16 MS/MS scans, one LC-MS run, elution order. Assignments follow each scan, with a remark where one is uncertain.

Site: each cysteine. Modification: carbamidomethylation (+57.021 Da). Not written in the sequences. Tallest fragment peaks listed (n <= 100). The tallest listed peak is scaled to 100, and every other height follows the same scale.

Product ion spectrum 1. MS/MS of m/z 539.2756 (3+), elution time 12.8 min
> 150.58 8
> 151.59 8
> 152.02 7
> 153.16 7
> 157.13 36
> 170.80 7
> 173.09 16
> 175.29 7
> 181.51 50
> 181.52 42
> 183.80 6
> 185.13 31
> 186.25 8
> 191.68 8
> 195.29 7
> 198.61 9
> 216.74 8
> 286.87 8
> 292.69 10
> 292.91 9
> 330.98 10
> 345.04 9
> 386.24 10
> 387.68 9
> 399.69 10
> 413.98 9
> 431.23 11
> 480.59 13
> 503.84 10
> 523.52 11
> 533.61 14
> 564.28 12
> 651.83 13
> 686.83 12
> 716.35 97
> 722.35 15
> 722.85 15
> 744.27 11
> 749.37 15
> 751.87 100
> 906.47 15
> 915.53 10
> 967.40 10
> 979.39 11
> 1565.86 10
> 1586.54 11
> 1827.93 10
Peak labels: nothing assigned
Candidate: not identified

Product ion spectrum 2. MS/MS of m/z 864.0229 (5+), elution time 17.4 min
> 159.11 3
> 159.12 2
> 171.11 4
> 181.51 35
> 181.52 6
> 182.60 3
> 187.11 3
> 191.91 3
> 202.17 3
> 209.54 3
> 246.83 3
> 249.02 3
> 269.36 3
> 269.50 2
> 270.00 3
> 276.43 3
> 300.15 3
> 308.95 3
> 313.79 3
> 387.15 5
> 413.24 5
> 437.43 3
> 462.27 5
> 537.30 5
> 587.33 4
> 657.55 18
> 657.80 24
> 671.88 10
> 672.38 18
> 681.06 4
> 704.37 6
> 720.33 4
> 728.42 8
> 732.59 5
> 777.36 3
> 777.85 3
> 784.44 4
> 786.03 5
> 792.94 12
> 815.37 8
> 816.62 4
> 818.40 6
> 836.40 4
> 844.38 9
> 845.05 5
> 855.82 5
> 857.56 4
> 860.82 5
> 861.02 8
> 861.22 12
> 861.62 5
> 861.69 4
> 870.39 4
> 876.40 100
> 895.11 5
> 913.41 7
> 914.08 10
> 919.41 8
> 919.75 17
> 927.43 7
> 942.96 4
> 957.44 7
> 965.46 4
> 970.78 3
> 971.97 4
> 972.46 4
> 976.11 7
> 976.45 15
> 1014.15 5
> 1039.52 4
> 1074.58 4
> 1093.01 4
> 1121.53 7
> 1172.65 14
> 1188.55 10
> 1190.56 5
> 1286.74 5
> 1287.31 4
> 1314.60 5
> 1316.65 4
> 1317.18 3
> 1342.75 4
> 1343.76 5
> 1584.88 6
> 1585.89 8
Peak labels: nothing assigned
Candidate: not identified

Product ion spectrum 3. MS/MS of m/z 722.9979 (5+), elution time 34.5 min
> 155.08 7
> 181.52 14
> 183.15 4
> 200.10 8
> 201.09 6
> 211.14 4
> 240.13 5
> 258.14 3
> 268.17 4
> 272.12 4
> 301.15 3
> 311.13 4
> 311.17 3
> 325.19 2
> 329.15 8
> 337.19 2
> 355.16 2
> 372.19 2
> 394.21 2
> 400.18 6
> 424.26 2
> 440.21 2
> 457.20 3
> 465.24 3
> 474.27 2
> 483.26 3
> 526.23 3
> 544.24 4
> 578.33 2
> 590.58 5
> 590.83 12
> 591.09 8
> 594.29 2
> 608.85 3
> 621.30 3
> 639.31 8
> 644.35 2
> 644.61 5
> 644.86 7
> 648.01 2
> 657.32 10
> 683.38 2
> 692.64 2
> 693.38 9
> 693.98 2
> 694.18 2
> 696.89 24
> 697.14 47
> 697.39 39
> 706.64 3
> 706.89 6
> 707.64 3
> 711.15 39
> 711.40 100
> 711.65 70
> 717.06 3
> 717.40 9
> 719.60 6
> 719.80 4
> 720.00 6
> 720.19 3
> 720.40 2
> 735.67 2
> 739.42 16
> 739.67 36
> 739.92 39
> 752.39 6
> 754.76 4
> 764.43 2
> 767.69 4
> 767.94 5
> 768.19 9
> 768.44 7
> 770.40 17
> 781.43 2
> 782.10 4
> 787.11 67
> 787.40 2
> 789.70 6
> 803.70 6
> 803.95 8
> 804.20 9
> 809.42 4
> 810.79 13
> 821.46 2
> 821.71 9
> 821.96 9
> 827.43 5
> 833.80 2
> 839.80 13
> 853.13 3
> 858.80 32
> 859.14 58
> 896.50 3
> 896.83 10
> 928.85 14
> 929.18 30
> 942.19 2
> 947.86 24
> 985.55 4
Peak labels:
693.38,y21(3+)
717.06,y22(3+)
754.76,y23(3+)
787.11,y24(3+)
810.79,y25(3+)
839.80,y26(3+)
858.80,y27(3+)
896.50,y28(3+)
928.85,y29(3+)
947.86,y30(3+)
985.55,y31(3+)
200.10,b3
329.15,b4
400.18,b5
457.20,b6
544.24,b7
657.32,b8
770.40,b9
827.43,b10
311.13,b4-H2O
526.23,b7-H2O
639.31,b8-H2O
752.39,b9-H2O
809.42,b10-H2O
301.15,a4
372.19,a5
719.60,p-NH3(5+)
240.13,int. GSL-H2O
258.14,int. GSL
268.17,int. LGP
272.12,int. AAE
325.19,int. GPLG
719.80,p-NH3(5+) 13C
720.00,p-NH3(5+) 13C2
720.19,p-NH3(5+) 13C3
859.14,y27(3+) 13C
929.18,y29(3+) 13C
Candidate: GAAEAGSLLGPLGSAPLAGHSSVGPLRPLRGGGFGLSAR [90%]
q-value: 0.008
Protein: UspA domain-containing protein (CHLRE_10g449700v5, A0A2K3DB40)
Residues: 519-557

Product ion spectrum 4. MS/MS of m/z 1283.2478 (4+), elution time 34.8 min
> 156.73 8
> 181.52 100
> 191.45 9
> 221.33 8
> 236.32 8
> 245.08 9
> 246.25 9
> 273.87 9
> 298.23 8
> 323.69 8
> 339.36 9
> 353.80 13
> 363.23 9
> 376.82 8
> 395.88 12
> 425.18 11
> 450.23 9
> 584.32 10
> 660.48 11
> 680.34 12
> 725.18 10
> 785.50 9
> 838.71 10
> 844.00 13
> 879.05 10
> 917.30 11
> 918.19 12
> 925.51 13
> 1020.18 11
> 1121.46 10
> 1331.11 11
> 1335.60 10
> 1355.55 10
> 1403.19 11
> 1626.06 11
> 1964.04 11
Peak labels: nothing assigned
Candidate: unidentified

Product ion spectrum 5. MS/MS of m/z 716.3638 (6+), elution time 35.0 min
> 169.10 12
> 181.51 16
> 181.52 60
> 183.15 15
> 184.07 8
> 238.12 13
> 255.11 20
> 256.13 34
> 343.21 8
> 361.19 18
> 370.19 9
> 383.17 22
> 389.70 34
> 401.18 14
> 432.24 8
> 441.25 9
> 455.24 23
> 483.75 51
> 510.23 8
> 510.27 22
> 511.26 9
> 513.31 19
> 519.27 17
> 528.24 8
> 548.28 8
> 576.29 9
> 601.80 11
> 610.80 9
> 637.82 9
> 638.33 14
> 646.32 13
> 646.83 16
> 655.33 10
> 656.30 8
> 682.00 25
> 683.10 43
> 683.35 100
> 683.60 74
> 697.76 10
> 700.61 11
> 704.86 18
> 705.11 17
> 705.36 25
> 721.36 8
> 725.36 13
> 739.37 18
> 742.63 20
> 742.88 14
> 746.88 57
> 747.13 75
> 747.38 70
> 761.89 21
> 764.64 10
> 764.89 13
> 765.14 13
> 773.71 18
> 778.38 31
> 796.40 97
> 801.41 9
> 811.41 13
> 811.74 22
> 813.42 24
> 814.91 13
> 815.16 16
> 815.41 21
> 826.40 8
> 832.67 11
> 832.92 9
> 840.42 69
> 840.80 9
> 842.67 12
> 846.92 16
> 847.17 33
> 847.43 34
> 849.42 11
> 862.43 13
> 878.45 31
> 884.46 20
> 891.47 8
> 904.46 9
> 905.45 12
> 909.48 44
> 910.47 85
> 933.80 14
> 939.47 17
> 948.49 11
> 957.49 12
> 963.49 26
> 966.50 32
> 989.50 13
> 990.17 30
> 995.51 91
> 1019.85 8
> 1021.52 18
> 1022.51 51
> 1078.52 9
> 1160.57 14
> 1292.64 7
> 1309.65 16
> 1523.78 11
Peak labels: nothing assigned
Candidate: none found

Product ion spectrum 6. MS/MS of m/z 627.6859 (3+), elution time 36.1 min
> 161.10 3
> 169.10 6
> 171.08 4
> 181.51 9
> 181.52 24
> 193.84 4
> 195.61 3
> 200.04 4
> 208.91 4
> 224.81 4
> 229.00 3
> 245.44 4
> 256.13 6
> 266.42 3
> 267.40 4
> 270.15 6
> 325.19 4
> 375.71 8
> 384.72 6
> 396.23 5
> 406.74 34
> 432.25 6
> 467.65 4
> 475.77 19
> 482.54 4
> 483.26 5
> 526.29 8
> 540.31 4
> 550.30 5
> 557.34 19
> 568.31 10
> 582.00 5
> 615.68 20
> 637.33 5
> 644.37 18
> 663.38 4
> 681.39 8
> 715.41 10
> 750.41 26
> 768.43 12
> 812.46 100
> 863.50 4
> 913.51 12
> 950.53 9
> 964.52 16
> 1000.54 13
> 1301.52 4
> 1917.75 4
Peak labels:
325.19,y5(2+)
750.41,y6
375.71,y6(2+)
863.50,y7
432.25,y7(2+)
169.10,b2-H2O
Candidate: SVAPPRPGQQLTM(ox)TLIR [85%]
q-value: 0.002
Protein: Uncharacterized protein (CHLRE_16g681251v5, A0A2K3CV22)
Residues: 200-216

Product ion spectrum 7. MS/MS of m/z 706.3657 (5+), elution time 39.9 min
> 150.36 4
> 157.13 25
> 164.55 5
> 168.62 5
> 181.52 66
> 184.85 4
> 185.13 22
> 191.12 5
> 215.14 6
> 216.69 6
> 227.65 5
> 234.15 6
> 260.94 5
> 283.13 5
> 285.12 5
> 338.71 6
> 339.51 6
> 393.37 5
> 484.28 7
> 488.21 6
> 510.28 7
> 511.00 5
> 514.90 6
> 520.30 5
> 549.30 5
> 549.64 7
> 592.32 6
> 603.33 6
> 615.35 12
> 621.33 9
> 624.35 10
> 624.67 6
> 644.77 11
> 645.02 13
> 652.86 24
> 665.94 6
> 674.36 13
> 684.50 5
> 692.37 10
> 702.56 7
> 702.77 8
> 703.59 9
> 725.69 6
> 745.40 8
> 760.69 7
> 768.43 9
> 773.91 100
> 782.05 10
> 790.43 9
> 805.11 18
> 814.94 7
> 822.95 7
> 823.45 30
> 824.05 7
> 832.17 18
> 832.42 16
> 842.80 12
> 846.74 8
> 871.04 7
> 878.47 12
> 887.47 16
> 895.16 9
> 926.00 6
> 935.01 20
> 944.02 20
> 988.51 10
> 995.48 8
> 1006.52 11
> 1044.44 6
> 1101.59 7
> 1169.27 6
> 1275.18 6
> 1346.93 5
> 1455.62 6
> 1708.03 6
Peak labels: nothing assigned
Candidate: unassigned

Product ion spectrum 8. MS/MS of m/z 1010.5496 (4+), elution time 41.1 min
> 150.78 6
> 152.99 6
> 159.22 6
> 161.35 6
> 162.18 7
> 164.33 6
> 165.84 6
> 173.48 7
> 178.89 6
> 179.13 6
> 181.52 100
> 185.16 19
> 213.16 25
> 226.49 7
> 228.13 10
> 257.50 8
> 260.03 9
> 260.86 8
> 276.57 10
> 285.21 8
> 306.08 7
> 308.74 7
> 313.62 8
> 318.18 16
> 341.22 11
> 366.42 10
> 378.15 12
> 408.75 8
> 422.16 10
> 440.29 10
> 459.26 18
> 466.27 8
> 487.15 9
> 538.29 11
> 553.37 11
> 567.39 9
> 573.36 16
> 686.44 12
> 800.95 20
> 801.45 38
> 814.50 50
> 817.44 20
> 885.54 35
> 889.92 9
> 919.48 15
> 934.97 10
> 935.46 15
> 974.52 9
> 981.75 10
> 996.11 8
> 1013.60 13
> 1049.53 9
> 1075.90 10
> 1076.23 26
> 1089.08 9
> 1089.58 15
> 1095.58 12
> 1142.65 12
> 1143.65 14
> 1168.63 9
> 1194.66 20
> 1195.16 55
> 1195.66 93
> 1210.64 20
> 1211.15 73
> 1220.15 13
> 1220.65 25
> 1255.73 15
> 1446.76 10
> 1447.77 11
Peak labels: nothing assigned
Candidate: none found

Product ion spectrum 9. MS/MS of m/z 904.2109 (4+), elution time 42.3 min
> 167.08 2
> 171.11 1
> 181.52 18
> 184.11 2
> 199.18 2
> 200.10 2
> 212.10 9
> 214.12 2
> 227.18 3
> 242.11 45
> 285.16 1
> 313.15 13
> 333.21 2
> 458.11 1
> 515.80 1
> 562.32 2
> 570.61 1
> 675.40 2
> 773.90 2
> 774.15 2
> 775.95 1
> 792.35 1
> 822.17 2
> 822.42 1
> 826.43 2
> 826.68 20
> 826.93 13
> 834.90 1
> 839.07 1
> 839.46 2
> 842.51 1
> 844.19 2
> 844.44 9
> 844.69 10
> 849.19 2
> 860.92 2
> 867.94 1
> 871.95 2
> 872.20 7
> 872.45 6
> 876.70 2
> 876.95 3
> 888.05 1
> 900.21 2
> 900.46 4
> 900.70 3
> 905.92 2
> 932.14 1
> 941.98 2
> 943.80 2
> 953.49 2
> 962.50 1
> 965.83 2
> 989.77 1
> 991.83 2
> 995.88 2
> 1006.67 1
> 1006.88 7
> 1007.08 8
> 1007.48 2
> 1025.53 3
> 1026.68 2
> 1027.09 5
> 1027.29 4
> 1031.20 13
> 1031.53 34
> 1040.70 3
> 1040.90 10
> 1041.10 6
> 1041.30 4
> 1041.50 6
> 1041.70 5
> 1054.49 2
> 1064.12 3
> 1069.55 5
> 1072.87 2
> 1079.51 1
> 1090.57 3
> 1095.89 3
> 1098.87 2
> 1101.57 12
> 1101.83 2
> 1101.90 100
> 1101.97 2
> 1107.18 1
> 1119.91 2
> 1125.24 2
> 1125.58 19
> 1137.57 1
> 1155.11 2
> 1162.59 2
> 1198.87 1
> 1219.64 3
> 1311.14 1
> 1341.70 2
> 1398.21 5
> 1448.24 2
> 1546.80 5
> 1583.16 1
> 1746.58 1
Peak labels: nothing assigned
Candidate: no reliable match

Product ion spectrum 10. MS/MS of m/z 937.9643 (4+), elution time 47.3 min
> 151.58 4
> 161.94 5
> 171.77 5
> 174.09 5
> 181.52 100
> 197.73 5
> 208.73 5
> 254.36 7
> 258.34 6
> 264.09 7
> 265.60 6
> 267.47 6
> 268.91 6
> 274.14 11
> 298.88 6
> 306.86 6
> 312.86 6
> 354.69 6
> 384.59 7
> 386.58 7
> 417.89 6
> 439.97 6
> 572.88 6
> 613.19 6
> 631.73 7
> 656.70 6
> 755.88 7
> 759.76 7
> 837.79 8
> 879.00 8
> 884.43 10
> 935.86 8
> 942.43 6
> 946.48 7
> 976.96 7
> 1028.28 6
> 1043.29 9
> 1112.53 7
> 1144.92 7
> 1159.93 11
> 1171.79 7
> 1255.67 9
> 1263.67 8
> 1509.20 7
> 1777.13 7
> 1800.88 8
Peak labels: nothing assigned
Candidate: not identified

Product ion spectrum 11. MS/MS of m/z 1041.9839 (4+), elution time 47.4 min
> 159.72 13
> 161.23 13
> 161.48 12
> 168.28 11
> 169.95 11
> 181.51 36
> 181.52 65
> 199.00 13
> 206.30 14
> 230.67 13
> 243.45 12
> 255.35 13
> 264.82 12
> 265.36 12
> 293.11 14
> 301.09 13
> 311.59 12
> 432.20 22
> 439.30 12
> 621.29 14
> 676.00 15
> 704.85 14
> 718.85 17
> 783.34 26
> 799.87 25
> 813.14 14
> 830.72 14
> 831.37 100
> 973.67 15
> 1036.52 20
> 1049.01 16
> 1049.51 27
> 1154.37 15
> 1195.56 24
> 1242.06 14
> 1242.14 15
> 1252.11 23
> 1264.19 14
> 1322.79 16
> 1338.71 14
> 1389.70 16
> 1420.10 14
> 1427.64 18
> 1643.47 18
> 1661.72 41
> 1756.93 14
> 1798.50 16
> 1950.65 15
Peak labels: nothing assigned
Candidate: unidentified

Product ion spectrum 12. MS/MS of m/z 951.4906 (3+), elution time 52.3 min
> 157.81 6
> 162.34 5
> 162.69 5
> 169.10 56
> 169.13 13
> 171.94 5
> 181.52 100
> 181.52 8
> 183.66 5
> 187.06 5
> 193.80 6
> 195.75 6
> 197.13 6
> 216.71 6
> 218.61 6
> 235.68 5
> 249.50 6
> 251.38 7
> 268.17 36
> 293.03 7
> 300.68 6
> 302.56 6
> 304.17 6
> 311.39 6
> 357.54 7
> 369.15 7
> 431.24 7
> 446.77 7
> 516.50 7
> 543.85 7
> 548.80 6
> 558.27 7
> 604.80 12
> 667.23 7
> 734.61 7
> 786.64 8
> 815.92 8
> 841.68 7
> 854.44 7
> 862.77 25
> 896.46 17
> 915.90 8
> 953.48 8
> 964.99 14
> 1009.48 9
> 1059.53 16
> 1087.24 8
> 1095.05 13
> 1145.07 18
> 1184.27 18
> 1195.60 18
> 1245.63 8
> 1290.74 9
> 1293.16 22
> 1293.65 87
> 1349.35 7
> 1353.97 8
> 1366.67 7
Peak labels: nothing assigned
Candidate: no reliable match

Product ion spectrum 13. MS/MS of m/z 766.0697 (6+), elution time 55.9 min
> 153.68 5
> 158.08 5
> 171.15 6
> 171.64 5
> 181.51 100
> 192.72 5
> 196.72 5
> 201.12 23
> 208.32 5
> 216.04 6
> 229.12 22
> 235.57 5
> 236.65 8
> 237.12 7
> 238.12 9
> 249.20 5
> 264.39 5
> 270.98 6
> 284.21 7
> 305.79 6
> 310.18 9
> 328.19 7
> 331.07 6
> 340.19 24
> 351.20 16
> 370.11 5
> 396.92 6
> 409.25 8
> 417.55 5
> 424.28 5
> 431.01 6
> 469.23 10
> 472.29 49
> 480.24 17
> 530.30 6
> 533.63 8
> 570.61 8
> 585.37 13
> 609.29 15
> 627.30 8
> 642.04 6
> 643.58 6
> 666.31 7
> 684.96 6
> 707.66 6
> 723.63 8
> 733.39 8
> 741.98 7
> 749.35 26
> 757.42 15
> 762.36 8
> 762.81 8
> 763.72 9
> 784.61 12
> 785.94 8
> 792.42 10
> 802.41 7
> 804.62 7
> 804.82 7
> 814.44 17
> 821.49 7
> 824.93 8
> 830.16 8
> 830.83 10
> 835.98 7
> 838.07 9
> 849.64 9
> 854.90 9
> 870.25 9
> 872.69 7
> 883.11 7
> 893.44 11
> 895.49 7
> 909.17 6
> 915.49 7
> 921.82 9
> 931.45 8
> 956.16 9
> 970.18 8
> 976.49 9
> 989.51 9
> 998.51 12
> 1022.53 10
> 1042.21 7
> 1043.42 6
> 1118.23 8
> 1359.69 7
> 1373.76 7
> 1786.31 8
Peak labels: nothing assigned
Candidate: unknown

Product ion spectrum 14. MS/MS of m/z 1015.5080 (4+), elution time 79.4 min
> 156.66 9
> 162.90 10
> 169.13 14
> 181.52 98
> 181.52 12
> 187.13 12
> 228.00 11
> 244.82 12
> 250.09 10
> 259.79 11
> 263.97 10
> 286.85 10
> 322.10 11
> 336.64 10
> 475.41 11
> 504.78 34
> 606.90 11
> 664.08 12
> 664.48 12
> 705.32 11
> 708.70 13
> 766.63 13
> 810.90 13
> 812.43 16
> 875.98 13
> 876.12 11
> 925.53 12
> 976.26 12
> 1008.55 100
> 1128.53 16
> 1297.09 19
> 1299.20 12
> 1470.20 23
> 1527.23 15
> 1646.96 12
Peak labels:
812.43,y6
1008.55,y8
504.78,y8(2+)
1128.53,b19(2+)
Candidate: QCAQGTPSPCIFEYIYLARPDSVLNGIPVYNFQLK [60%]

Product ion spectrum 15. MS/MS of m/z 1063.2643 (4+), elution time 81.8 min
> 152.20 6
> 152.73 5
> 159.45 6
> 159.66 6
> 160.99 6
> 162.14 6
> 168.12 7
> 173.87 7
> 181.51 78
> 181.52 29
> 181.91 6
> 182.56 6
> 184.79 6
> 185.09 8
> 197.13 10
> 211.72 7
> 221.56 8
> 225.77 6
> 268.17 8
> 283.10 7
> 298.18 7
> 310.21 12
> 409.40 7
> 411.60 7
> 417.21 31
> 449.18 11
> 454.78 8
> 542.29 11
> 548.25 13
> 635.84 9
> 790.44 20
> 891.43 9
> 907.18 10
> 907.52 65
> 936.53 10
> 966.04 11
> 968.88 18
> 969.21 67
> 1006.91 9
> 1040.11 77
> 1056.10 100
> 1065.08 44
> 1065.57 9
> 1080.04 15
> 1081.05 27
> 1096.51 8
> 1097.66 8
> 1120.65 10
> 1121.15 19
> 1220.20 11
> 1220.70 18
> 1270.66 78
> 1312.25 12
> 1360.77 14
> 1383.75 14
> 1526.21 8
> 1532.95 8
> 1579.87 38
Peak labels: nothing assigned
Candidate: no reliable match

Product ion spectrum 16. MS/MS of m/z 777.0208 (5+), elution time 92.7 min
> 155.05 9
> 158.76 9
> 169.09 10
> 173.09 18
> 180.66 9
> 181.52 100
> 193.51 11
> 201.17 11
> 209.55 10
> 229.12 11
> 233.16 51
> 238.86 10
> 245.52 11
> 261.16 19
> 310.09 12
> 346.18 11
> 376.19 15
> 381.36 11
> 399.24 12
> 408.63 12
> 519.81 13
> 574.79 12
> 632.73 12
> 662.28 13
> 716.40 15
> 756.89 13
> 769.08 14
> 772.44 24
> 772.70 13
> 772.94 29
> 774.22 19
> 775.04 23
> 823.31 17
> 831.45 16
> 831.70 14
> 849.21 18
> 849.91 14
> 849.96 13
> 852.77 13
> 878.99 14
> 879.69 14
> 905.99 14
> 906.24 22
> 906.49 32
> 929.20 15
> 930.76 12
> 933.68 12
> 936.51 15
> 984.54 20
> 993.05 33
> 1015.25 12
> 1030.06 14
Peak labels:
772.44,y15(2+)
878.99,y17(2+)
936.51,y18(2+)
993.05,y19(2+)
261.16,b2
376.19,b3
984.54,y19-NH3(2+)
233.16,a2
772.94,y15(2+) 13C
Candidate: FLDIAELRPGSISPLDTALDNVLAAAHHVLTGVEGLR [60%]

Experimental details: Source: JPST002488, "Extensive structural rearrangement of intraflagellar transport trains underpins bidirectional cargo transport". organism=Chlamydomonas reinhardtii. Sample conditions: strain: CC-4422 (dhc1b-3, mt+); genotype: dhc1b-3 temperature-sensitive dynein-2 heavy chain mutant; material: cilia; treatment: 34 °C for 10 hours, in situ DSSO cross-linking; medium: Tris-acetate-phosphate (TAP); extract: DSSO cross-linked peptides, size exclusion chromatography fraction; fraction: SEC B2. Protease used: trypsin. Which instrument? Orbitrap Eclipse.